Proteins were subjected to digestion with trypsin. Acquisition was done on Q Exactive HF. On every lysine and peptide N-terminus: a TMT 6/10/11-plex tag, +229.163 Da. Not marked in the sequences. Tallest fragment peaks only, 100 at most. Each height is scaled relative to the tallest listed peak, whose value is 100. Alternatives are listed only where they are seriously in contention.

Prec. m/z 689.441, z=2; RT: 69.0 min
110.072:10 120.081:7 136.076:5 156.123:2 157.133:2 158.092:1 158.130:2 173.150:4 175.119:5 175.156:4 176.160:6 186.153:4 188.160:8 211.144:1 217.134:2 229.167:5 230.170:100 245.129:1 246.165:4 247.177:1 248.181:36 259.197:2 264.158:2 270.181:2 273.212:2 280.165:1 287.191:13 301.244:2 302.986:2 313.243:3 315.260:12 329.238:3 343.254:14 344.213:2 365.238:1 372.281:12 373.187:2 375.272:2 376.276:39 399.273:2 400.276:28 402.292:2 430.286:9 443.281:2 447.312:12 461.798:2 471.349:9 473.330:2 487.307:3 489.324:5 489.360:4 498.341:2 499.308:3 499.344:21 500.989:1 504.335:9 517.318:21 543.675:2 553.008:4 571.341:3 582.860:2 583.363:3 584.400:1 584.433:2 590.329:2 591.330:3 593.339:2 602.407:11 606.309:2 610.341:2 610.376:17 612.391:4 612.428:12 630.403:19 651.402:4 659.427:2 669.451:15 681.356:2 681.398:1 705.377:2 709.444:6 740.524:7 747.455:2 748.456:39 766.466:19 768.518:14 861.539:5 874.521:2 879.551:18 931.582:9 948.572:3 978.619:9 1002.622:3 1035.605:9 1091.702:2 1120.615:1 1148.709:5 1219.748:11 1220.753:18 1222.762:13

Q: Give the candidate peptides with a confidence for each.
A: GLVLGVYAK
Reliability: high, 99%

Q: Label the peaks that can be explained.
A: 230.170 = intact tag, 376.276 = y1, 400.276 = b2, 499.344 = b3, 766.466 = y5, 879.551 = y6, 610.376 = y3, 669.451 = b5, 768.518 = b6, 287.191 = b1, 612.428 = b4, 372.281 = a2, 447.312 = y2, 471.349 = a3, 931.582 = b7, 978.619 = y7, 430.286 = y2-NH3, 740.524 = a6, 709.444 = y4, 136.076 = imm Y, 1002.622 = b8, 584.433 = a4, 259.197 = a1, 1091.702 = y8, 270.181 = internal VLG
Likely co-fragmented peptide: LSSLPFQK, 2+, precursor 689.42. Ions: 504.335 = y2, 517.318 = b3, 630.403 = b4, 651.402 = y3, 748.456 = y4, 861.539 = y5, 874.521 = b6, 948.572 = y6, 1035.605 = y7